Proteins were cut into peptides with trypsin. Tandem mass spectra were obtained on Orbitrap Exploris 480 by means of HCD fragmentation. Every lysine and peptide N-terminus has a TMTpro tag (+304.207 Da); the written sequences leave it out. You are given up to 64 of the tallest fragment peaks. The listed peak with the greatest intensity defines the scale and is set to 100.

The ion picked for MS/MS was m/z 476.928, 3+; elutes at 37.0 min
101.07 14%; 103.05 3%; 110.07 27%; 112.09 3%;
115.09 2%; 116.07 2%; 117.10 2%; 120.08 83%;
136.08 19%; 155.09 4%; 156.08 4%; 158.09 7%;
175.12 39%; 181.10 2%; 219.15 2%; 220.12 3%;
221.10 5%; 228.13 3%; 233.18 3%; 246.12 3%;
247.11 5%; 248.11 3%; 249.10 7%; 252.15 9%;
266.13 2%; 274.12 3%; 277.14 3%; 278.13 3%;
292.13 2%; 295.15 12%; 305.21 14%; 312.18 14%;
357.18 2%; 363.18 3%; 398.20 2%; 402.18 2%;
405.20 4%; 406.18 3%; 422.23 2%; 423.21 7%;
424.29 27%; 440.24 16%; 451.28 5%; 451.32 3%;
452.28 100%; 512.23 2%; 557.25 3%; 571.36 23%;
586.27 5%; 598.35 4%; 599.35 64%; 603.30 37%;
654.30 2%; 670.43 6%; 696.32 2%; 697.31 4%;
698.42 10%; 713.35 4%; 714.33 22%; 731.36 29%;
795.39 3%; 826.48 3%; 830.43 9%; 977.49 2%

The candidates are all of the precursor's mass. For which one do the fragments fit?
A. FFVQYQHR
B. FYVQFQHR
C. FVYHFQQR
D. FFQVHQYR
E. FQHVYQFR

A, that is, FFVQYQHR. Totals of matched b and y ions: 11 for A, 5 for B, 3 for C, 7 for D and 3 for E.

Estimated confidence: firm
Interpreted peaks:
| m/z | ion |
|---|---|
| 175.12 | y1 |
| 312.18 | y2 |
| 440.24 | y3 |
| 603.30 | y4 |
| 731.36 | y5 |
| 830.43 | y6 |
| 977.49 | y7 |
| 452.28 | b1 |
| 599.35 | b2 |
| 698.42 | b3 |
| 826.48 | b4 |
| 158.09 | y1-NH3 |
| 295.15 | y2-NH3 |
| 422.23 | y3-H2O |
| 423.21 | y3-NH3 |
| 586.27 | y4-NH3 |
| 714.33 | y5-NH3 |
| 424.29 | a1 |
| 571.36 | a2 |
| 670.43 | a3 |
| 228.13 | int(VQ) |
| 266.13 | int(QH) |
| 292.13 | int(QY) |
| 557.25 | int(QYQH) |
| 101.07 | immonium Q |
| 110.07 | immonium H |
| 112.09 | immonium R-NH3 |
| 120.08 | immonium F |
| 136.08 | immonium Y |
| 305.21 | whole tag |